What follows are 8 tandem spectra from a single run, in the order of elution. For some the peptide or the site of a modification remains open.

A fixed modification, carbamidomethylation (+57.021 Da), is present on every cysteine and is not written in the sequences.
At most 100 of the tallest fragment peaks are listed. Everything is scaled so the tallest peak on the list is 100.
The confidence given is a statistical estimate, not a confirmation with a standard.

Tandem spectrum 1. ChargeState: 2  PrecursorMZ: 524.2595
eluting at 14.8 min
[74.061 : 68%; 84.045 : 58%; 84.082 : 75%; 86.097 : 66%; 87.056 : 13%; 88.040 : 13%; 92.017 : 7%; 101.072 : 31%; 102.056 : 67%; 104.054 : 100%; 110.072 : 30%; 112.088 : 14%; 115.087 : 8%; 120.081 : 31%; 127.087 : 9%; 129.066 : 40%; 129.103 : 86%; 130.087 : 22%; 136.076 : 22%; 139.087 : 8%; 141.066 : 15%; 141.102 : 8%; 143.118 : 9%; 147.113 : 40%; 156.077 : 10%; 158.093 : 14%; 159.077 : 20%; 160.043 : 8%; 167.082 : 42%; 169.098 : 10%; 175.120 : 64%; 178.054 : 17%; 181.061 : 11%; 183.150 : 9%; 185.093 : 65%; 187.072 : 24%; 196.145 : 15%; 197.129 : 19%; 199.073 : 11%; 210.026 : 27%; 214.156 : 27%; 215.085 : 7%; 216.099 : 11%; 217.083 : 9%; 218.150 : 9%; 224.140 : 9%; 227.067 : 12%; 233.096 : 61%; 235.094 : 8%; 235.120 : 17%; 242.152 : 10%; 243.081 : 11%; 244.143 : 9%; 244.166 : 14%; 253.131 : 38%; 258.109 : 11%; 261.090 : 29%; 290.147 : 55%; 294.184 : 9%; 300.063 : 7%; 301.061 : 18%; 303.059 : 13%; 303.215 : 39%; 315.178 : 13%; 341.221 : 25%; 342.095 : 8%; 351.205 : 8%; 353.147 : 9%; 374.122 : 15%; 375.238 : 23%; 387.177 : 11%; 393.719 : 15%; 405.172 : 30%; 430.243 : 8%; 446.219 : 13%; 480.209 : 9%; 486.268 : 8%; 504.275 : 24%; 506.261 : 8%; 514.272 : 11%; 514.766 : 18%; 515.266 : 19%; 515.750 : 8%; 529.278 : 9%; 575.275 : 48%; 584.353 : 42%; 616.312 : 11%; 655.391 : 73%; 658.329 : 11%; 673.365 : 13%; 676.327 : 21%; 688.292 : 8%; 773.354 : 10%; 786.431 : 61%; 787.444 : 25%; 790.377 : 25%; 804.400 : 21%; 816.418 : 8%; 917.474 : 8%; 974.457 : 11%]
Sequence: EMMASRPPK at M+1
P(correct): 99%
Elemental formula: C43H75N13O13S2
Intensity explained: 37%
Taxon: Gibberella zeae
Ion assignments:
147.113  y1+
244.166  y2+
341.221  y3+
584.353  y5+
655.391  y6+
786.431  y7+
393.719  y7++
917.474  y8+
261.090  b2+
129.103  y1-H2O+
130.087  y1-NH3+
243.081  b2-H2O+
374.122  b3-H2O+
688.292  b6-H2O+
102.056  a1+
233.096  a2+
315.178  internal ASR
446.219  internal MASR
84.045  E-H2O immonium
84.082  K-NH3 immonium
104.054  M immonium
112.088  R-NH3 immonium

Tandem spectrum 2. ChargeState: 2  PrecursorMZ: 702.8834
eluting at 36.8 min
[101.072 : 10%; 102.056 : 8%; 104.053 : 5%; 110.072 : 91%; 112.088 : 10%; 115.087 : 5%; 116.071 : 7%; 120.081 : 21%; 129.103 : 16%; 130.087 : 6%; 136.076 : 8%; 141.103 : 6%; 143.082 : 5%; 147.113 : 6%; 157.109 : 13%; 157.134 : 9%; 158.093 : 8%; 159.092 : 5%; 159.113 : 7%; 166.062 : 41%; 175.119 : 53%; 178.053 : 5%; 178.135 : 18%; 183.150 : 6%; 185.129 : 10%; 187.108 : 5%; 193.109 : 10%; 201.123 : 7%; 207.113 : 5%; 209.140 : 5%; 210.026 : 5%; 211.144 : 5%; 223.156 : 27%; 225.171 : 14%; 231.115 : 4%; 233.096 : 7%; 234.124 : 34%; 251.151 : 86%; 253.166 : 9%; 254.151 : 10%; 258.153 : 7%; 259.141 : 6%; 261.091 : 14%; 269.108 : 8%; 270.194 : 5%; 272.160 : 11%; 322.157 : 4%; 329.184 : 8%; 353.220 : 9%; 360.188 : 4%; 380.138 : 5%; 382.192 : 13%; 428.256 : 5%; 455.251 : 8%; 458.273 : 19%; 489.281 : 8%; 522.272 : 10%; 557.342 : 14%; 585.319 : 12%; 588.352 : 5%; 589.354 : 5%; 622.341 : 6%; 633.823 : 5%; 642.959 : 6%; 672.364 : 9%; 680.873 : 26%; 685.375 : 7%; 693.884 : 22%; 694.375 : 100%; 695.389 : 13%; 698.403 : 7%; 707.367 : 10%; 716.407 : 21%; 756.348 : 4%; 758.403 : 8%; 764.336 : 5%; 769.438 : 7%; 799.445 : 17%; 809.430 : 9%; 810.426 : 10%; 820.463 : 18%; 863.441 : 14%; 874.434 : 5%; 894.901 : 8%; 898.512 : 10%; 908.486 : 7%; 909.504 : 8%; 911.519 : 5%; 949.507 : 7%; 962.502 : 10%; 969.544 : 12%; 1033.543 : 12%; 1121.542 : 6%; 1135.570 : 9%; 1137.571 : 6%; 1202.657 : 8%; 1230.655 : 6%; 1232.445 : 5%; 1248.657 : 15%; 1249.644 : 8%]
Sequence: RLWELATGTTTR
P(correct): 99%
Elemental formula: C61H101N19O19
Mass error: +0.1 ppm
Intensity explained: 29%
Taxon: Gibberella zeae
Ion assignments:
175.119  y1+
707.367  y7+
820.463  y8+
949.507  y9+
1135.570  y10+
1248.657  y11+
270.194  b2+
585.319  b4+
698.403  b5+
769.438  b6+
1230.655  b11+
157.109  y1-H2O+
158.093  y1-NH3+
258.153  y2-H2O+
259.141  y2-NH3+
360.188  y3-NH3+
253.166  b2-NH3+
909.504  b8-H2O+
455.251  b8-H2O++
1202.657  a11+
693.884  precursor-H2O++
694.375  precursor-NH3++
102.056  E immonium
112.088  R-NH3 immonium
159.092  W immonium

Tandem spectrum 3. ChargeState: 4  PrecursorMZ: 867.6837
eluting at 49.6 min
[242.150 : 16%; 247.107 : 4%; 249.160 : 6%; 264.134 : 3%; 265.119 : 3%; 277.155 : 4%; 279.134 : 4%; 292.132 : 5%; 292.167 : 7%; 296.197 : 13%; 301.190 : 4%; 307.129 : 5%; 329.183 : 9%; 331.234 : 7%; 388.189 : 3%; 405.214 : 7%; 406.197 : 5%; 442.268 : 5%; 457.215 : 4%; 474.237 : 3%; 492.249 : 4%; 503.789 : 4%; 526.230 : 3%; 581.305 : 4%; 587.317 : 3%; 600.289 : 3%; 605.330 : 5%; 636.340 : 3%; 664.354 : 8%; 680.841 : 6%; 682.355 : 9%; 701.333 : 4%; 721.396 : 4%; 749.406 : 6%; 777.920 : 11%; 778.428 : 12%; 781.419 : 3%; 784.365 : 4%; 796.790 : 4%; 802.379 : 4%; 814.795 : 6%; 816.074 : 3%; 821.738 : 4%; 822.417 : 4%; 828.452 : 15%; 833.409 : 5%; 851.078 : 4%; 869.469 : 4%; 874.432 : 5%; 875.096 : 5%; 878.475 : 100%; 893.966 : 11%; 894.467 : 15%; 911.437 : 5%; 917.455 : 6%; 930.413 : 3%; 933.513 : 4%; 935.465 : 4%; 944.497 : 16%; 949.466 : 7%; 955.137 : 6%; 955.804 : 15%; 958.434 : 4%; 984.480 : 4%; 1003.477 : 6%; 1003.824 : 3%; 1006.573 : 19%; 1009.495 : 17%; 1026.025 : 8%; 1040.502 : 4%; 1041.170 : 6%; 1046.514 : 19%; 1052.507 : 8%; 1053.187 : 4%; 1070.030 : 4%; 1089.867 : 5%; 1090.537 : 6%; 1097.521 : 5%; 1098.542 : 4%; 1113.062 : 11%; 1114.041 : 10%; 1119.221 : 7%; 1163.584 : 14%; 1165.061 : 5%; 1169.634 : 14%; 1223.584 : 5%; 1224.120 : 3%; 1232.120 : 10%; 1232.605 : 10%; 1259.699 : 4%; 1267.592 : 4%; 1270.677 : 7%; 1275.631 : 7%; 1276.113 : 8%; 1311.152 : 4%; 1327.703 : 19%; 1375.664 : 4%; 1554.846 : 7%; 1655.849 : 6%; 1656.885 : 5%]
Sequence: LSLQYLEASHTSSYTMTGGLGTYK(me)P(ox)VAGYSVR
P(correct): 40%
Next best: other 60%
Ion assignments:
581.305  y5+
1006.573  y9+
503.789  y9++
1169.634  y10+
1270.677  y11+
1327.703  y12+
664.354  y12++
749.406  y14++
1554.846  y15+
777.920  y15++
1655.849  y16+
828.452  y16++
893.966  y17++
944.497  y18++
1026.025  y19++
1113.062  y21++
1163.584  y22++
1232.120  y23++
821.738  y23+++
1275.631  y24++
1311.152  y25++
874.432  y25+++
1375.664  y26++
917.455  y26+++
955.137  y27+++
1009.495  y28+++
1089.867  y30+++
442.268  b4+
605.330  b5+
1098.542  b31+++
935.465  y18-H2O++
1223.584  y23-NH3++
296.197  b3-H2O+
587.317  b5-H2O+
1090.537  b21-H2O++
292.132  internal AGY
329.183  internal SLQ
388.189  internal YLE-H2O
405.214  internal LQY
406.197  internal YLE
492.249  internal SLQY
778.428  y15++ iso1
894.467  y17++ iso1

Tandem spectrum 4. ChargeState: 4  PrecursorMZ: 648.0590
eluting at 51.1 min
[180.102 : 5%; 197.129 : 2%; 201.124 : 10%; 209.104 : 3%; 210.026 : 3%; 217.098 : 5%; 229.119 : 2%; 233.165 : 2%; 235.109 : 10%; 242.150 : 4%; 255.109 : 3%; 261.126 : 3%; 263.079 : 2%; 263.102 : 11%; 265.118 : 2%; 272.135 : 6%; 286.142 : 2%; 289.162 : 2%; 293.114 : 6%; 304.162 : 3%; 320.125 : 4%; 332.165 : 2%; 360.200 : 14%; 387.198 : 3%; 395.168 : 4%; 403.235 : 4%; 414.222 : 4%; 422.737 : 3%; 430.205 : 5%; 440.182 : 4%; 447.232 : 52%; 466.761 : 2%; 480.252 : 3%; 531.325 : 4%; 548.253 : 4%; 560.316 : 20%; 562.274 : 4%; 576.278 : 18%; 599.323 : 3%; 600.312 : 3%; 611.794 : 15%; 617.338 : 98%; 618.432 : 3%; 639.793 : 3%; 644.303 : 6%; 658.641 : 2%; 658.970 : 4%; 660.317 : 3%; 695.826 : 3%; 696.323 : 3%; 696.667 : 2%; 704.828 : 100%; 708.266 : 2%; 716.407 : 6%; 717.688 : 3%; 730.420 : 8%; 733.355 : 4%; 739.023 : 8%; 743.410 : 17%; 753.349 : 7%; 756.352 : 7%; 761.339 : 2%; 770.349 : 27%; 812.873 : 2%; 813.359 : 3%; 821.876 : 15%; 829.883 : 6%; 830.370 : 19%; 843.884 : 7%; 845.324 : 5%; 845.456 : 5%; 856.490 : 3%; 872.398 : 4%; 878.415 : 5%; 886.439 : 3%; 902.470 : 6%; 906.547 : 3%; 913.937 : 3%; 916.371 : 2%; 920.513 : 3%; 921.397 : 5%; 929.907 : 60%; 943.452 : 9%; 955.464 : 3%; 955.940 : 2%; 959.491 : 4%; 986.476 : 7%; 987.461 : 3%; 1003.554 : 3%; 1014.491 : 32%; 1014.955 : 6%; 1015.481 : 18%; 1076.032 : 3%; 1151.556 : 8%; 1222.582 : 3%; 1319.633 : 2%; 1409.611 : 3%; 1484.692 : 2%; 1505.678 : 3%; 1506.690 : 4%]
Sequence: RTEQEADLAHAADMFGDIGISANR at M+1
P(correct): 99%
Elemental formula: C107H170N34O39S
Intensity explained: 68%
Taxon: Gibberella zeae
Ion assignments:
289.162  y2+
360.200  y3+
447.232  y4+
560.316  y5+
617.338  y6+
730.420  y7+
845.456  y8+
902.470  y9+
387.198  b3+
644.303  b5+
830.370  b7+
943.452  b8+
1014.491  b9+
1151.556  b10+
576.278  b10++
1222.582  b11+
611.794  b11++
704.828  b13++
770.349  b14++
843.884  b15++
872.398  b16++
929.907  b17++
1014.955  b19++
272.135  y2-NH3+
430.205  y4-NH3+
599.323  y6-H2O+
600.312  y6-NH3+
414.222  y8-H2O++
639.793  y12-NH3++
695.826  b13-H2O++
696.323  b13-NH3++
761.339  b14-H2O++
921.397  b17-NH3++
201.124  internal IS
209.104  internal AH
229.119  internal DL
286.142  internal GDI
320.125  internal FGD
395.168  internal HAAD

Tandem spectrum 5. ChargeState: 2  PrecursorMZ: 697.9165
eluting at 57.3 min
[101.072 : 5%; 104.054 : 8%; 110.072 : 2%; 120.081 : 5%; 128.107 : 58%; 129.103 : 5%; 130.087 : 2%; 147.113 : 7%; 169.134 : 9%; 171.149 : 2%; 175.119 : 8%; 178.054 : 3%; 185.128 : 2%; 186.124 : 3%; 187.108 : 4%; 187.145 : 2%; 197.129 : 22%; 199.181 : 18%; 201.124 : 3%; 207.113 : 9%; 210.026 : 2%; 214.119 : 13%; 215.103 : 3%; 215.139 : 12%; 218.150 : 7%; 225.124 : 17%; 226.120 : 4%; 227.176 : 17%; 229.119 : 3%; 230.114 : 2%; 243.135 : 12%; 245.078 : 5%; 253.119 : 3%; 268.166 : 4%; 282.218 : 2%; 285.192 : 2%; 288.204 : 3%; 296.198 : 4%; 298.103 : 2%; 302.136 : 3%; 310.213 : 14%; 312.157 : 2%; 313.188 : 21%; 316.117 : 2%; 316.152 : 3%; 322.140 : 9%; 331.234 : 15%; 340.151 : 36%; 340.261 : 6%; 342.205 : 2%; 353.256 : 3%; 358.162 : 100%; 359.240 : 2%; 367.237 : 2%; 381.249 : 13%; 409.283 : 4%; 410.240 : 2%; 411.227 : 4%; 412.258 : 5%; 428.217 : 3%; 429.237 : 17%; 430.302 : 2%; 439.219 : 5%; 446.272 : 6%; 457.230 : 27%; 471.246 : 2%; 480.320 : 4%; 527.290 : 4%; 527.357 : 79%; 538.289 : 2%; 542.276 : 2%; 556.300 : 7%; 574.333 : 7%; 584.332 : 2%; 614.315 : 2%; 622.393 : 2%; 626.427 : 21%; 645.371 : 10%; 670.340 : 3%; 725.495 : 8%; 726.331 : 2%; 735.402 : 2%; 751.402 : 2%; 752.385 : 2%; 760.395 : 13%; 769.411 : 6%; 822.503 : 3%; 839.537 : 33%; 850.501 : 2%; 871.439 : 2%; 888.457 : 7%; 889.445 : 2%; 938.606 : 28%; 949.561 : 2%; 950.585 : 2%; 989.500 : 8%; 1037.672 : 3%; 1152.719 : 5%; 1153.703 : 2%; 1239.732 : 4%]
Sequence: (ac)-LSDVVNVVPVIAK
P(correct): 85%
Next best: other 15%
Elemental formula: C64H111N15O19
Mass error: +0.3 ppm
Intensity explained: 73%
Taxon: Gibberella zeae
Ion assignments:
147.113  y1+
218.150  y2+
331.234  y3+
430.302  y4+
527.357  y5+
626.427  y6+
725.495  y7+
839.537  y8+
938.606  y9+
1037.672  y10+
1239.732  y12+
243.135  b2+
358.162  b3+
457.230  b4+
556.300  b5+
670.340  b6+
769.411  b7+
129.103  y1-H2O+
130.087  y1-NH3+
201.124  y2-NH3+
822.503  y8-NH3+
225.124  b2-H2O+
340.151  b3-H2O+
439.219  b4-H2O+
538.289  b5-H2O+
751.402  b7-H2O+
752.385  b7-NH3+
128.107  a1+
215.139  a2+
429.237  a4+
169.134  internal VP-CO
185.128  internal IA
186.124  internal VN-CO
187.108  internal DV-CO
197.129  internal VP
214.119  internal VN
215.103  internal DV
296.198  internal VVP
302.136  internal SDV
310.213  internal PVI
313.188  internal VVN
381.249  internal PVIA
409.283  internal VPVI
410.240  internal NVVP
412.258  internal VVNV
428.217  internal DVVN

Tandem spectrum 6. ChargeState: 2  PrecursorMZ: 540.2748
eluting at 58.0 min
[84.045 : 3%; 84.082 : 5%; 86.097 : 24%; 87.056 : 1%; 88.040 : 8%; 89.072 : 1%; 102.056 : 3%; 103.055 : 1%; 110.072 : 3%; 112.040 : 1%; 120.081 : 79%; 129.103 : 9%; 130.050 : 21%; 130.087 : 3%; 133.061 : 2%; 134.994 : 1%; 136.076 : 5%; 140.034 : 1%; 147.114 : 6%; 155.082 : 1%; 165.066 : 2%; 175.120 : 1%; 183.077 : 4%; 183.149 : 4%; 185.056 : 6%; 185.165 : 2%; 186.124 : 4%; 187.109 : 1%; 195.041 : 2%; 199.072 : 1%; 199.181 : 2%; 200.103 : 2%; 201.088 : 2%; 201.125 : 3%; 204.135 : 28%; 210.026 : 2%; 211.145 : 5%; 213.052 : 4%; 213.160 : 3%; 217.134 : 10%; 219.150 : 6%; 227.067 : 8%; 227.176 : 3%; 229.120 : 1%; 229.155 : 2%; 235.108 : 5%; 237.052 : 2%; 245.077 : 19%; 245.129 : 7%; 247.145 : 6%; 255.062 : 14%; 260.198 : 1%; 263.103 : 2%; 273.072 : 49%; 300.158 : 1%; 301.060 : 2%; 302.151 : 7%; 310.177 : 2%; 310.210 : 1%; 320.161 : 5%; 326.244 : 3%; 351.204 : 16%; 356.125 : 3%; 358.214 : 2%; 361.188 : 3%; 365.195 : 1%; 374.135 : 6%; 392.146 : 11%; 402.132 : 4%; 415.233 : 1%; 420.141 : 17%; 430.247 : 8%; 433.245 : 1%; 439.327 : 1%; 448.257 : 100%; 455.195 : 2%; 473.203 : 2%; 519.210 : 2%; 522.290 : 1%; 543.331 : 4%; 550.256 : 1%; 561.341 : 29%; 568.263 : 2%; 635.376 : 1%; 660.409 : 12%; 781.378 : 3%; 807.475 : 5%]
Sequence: (ac)-DDFVIPFGK
P(correct): 85%
Next best: other 15%
Elemental formula: C52H74N10O15
Mass error: +1.4 ppm
Intensity explained: 82%
Ion assignments:
147.114  y1+
204.135  y2+
351.204  y3+
448.257  y4+
561.341  y5+
660.409  y6+
807.475  y7+
273.072  b2+
420.141  b3+
519.210  b4+
129.103  y1-H2O+
130.087  y1-NH3+
186.124  y2-H2O+
187.109  y2-NH3+
430.247  y4-H2O+
255.062  b2-H2O+
402.132  b3-H2O+
130.050  a1+
245.077  a2+
392.146  a3+
183.149  internal IP-CO
185.165  internal VI-CO
211.145  internal IP
213.160  internal VI
217.134  internal PF-CO
219.150  internal FV-CO
235.108  internal DF-CO
245.129  internal PF
247.145  internal FV
263.103  internal DF
302.151  internal PFG
358.214  internal IPF
415.233  internal IPFG
84.082  K-NH3 immonium
86.097  L/I immonium
88.040  D immonium
120.081  F immonium

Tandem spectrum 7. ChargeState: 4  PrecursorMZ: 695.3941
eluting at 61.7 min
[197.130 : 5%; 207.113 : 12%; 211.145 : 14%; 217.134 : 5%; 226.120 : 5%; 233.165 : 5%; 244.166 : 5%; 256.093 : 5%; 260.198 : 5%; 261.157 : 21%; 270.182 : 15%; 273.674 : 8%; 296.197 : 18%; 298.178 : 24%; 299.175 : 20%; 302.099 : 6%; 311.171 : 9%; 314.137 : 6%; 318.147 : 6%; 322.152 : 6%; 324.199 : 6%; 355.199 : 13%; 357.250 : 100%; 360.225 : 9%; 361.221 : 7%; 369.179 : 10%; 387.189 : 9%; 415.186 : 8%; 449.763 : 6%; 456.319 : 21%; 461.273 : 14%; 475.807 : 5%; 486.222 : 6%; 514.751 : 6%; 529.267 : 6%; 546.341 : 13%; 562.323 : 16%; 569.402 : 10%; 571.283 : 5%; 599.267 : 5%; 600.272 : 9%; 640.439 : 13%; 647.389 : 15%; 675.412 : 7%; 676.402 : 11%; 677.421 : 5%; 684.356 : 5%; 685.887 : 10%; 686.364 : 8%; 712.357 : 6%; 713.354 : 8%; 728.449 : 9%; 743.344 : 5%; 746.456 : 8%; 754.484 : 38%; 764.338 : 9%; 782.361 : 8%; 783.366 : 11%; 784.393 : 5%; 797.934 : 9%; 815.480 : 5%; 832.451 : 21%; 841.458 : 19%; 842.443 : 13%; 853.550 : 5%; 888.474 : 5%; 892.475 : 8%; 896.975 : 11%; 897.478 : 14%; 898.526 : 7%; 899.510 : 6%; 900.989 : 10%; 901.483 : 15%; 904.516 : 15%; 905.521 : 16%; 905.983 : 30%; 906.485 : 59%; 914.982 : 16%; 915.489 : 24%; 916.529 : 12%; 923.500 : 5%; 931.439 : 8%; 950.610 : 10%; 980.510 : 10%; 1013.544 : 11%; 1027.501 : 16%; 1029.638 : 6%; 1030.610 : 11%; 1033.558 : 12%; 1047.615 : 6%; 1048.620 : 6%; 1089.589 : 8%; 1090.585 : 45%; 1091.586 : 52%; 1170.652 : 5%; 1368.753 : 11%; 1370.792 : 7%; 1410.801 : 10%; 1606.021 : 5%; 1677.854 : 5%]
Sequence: (+26)-VGLLHTVSTLPSHPESFPVNALVPIK
P(correct): 85%
Next best: other 15%
Mass error: -0.2 ppm
Intensity explained: 45%
Taxon: Gibberella zeae
Ion assignments:
260.198  y2+
357.250  y3+
456.319  y4+
569.402  y5+
640.439  y6+
754.484  y7+
853.550  y8+
950.610  y9+
475.807  y9++
1410.801  y13+
296.197  b3+
546.341  b5+
273.674  b5++
647.389  b6+
324.199  b6++
746.456  b7+
1047.615  b10+
1368.753  b13+
797.934  b15++
841.458  b16++
914.982  b17++
728.449  b7-H2O+
815.480  b8-H2O+
916.529  b9-H2O+
832.451  b16-H2O++
905.983  b17-H2O++
298.178  internal LPS
311.171  internal PVN
314.137  internal PES
322.152  internal PSH
906.485  b17-H2O++ iso1
915.489  b17++ iso1
1048.620  b10+ iso1

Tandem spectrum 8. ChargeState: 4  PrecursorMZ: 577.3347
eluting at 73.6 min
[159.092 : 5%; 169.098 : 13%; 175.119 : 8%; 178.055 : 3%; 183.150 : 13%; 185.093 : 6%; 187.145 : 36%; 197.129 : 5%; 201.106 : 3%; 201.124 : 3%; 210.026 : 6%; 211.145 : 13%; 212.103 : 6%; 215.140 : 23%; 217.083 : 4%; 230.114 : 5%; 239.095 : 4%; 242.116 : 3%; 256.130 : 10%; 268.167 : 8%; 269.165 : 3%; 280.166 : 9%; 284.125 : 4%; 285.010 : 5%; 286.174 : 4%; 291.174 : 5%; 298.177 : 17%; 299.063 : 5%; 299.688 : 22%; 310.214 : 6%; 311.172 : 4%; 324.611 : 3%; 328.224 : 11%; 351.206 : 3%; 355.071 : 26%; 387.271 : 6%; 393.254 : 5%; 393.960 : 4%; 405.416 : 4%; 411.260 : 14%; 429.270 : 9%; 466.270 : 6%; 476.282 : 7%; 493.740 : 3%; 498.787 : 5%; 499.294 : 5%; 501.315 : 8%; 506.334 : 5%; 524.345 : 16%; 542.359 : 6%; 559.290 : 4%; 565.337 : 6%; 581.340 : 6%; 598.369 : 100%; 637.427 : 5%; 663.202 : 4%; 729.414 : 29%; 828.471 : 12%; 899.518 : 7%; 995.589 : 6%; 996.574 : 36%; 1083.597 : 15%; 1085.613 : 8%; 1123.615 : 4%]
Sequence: TLLTILATDAPISPAVMPNVLR
P(correct): 99%
Elemental formula: C104H180N26O30S
Mass error: +0.8 ppm
Intensity explained: 81%
Taxon: Gibberella zeae
Ion assignments:
175.119  y1+
387.271  y3+
501.315  y4+
598.369  y5+
299.688  y5++
729.414  y6+
828.471  y7+
899.518  y8+
996.574  y9+
498.787  y9++
1083.597  y10+
215.140  b2+
328.224  b3+
429.270  b4+
542.359  b5+
581.340  y5-NH3+
291.174  y5-NH3++
197.129  b2-H2O+
310.214  b3-H2O+
411.260  b4-H2O+
524.345  b5-H2O+
637.427  b6-H2O+
995.589  b10-H2O+
187.145  a2+
169.098  internal AP
183.150  internal PI-CO
185.093  internal SP
201.124  internal IS
211.145  internal PI
212.103  internal PN
217.083  internal TD
256.130  internal SPA
268.167  internal PAV
280.166  internal PIS-H2O
284.125  internal DAP
286.174  internal LAT
298.177  internal PIS
311.172  internal PNV
466.270  internal PISPA
565.337  internal PISPAV
499.294  y9++ iso1

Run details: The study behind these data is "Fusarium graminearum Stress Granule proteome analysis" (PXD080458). In terms of species, the sample is from Fusarium graminearum. Experimental condition: extract: stress granule-enriched fraction. Proteins were subjected to digestion with trypsin. Mass spectrometer: Q Exactive.